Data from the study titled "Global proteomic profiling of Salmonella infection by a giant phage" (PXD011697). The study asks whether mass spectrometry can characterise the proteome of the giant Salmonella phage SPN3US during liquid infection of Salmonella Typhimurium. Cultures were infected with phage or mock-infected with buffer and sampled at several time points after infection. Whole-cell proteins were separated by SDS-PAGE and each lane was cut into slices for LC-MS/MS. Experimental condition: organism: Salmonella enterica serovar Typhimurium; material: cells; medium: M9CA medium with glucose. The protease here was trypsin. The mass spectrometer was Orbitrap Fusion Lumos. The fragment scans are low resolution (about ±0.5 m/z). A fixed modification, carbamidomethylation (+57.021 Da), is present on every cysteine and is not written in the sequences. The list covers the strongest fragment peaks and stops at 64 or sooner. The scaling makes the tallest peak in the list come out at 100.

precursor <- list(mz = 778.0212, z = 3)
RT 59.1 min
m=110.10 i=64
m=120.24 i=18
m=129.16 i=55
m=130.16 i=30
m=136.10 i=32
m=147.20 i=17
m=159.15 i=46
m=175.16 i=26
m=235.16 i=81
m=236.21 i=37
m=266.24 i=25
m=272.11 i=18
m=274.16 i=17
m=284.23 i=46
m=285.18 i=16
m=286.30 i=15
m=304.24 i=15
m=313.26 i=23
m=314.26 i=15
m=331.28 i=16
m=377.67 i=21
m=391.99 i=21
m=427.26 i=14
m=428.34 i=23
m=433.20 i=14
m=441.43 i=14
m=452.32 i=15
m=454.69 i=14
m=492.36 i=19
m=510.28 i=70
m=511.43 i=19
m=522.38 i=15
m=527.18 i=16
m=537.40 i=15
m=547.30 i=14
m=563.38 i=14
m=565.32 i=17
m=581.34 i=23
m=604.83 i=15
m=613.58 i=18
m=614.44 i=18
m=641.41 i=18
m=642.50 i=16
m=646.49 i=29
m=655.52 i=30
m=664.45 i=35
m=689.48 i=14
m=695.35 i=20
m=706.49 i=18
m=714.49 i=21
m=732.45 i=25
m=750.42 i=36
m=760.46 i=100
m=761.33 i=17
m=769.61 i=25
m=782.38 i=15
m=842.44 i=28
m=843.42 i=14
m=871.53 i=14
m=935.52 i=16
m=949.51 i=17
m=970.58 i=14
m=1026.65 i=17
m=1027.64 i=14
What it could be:
1. KGGSEWHGSWNTYFNAPEHK (strong)
Modifications: none
Formula: C106H142N30O31
Monoisotopic mass: 2331.0457 Da
Bond coverage: 8 of 19
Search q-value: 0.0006
Neutral mass: 2331.042 Da
Residues the ladder does not order: K1-H7, G8-T12, P17-E18
Explained peaks: [(510.28, "y4+"), (110.10, "Imm-H"), (129.16, "y1-H2O+"), (159.15, "Imm-W"), (284.23, "y2+"), (664.45, "b12++"), (136.10, "Imm-Y"), (655.52, "b12-H2O++"), (842.44, "y7+"), (266.24, "y2-H2O+"), (313.26, "b4-NH3+"), (581.34, "y5+"), (391.99, "b7++"), (695.35, "y6+"), (511.43, "y4+ iso1"), (120.24, "Imm-F"), (147.20, "y1+"), (782.38, "b7+"), (563.38, "y5-H2O+ or y14+++"), (843.42, "y7+ iso1")]